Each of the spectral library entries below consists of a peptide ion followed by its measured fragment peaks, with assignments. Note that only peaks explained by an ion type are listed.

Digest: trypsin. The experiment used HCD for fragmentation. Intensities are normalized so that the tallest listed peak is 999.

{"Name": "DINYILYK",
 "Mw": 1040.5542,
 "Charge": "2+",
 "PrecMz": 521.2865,
 "productMz": [129.103,130.087,136.076,147.113,201.124,229.118,310.178,343.162,391.199,423.262,504.282,536.346,699.404,796.427,813.453],
 "int": [256,144,193,289,999,104,163,41,181,101,67,31,51,44,205],
 "annotation": ["y1-H2O","y1-NH3","Imm-Y","y1","a2","b2","y2","b3","internal-INY","y3","internal-INYI","y4","y5","y6-NH3","y6"]}
Confidence: near certain, 99%

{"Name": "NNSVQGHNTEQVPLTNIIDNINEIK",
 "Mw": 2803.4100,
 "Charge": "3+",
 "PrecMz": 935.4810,
 "productMz": [200.140,211.144,212.067,216.098,228.135,229.094,260.198,294.182,298.115,312.192,316.125,357.177,397.184,426.235,503.284,532.725,539.324,541.238,596.265,596.757,605.267,616.371,646.296,652.409,654.802,709.341,730.415,737.340,739.928,740.412,748.927,810.391,828.407,845.438,851.372,958.522,1053.470,1064.448,1071.622,1081.470,1185.652,1192.504,1209.522,1286.689,1290.589,1291.570,1308.595,1478.813,1479.799,1496.833],
 "int": [70,218,101,83,91,266,132,111,114,198,60,56,104,181,159,58,236,83,82,161,325,74,106,59,170,55,280,74,68,146,300,56,57,315,78,682,215,58,212,307,284,139,446,359,104,205,999,66,131,780],
 "annotation": ["internal-VQ-CO","internal-PL","b2-NH3","internal-NT","internal-VQ","b2","y2","internal-PLT-H2O","b3-H2O","internal-PLT","b3","internal-EQV","b4-H2O","internal-PLTN","y4","b10-NH3²⁺","internal-PLTNI","b10²⁺","b11-H2O²⁺","b11-NH3²⁺","b11²⁺","y5","b12-NH3²⁺","internal-PLTNII","b12²⁺","a7","y6","b7","y13-H2O²⁺","y13-NH3²⁺","y13²⁺","b15²⁺","y7-NH3","y7","b8","y8","a10","b10-NH3","y9","b10","y10","b11-NH3","b11","y11","b12-H2O","b12-NH3","b12","y13-H2O","y13-NH3","y13"]}
Confidence: near certain, 99%